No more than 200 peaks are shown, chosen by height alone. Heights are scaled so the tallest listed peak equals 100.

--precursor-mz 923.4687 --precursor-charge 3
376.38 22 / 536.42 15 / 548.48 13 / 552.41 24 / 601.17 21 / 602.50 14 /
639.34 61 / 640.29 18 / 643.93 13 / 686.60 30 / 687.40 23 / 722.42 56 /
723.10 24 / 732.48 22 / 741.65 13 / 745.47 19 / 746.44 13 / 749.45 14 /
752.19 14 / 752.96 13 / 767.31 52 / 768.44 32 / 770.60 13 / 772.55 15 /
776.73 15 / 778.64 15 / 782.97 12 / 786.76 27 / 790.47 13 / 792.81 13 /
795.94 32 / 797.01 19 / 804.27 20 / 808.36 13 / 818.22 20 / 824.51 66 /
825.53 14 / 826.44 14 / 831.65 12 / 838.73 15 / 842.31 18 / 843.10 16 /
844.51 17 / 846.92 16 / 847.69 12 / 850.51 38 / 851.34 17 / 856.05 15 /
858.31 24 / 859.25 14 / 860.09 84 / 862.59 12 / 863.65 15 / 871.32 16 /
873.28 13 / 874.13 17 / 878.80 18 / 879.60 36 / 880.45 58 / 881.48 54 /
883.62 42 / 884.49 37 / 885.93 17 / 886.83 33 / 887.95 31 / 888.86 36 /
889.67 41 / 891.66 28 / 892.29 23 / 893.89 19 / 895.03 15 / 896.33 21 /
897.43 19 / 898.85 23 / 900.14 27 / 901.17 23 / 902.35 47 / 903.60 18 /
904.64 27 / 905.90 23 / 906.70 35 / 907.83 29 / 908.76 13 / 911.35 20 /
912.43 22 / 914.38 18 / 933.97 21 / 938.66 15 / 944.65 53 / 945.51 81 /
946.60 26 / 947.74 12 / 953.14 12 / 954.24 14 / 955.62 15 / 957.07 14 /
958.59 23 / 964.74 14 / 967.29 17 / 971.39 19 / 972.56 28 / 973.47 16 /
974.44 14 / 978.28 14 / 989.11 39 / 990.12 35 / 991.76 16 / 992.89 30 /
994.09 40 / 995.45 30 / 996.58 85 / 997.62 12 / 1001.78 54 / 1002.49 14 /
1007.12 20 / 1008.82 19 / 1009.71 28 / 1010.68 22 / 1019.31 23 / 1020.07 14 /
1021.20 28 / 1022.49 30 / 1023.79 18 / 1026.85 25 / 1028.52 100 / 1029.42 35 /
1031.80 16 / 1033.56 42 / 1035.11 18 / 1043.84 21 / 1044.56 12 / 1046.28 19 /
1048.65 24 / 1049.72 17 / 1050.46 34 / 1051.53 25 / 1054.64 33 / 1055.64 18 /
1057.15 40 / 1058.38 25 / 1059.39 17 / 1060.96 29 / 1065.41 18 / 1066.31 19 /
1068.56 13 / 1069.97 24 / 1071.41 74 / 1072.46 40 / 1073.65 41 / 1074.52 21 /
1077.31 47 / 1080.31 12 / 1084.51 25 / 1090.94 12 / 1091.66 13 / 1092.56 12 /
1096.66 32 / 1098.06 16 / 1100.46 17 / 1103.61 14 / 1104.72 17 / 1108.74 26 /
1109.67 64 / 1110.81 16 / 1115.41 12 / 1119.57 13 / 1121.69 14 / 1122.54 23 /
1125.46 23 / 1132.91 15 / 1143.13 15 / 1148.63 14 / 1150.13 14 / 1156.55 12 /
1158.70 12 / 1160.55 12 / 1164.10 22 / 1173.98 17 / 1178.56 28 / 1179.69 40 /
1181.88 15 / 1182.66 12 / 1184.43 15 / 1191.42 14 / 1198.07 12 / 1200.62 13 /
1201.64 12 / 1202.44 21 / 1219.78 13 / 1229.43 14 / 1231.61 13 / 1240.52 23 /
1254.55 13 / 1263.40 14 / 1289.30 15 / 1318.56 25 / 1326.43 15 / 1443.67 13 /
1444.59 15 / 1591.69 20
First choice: [TMT6plex]-SC[Nethylmaleimide]TVLNVEGDAFGAGLLQSYVDR
Reliability: good
Bond coverage: 13 of 22; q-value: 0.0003; Source protein: Neutral amino acid transporter B(0) (Slc1a5, P51912); Location: 478-500; Stretches of unproven order: S1-V4, G9-A11, S19-R23
Fragment ions: 639.34 -> y5; 640.29 -> y5 M+1; 722.42 -> b11^2; 745.47 -> b4; 767.31 -> y6; 768.44 -> y6 M+1; 795.94 -> b12^2; 824.51 -> b13^2; 858.31 -> b5; 859.25 -> b5 M+1; 860.09 -> b14^2; 879.60 -> b15-H2O^2; 880.45 -> y7; 888.86 -> b15^2; 972.56 -> b6; 973.47 -> b6 M+1; 1001.78 -> b17^2; 1050.46 -> y9; 1051.53 -> y9 M+1; 1071.41 -> b7; 1072.46 -> b7 M+1; 1121.69 -> y10; 1178.56 -> y11; 1200.62 -> b8; 1443.67 -> b11; 1444.59 -> b11 M+1

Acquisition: The biological source of the sample is Mus musculus. Proteins were digested with trypsin. Instrument: LTQ Orbitrap Velos (fragmentation by CID). The fragment scans are low resolution (about ±0.5 m/z).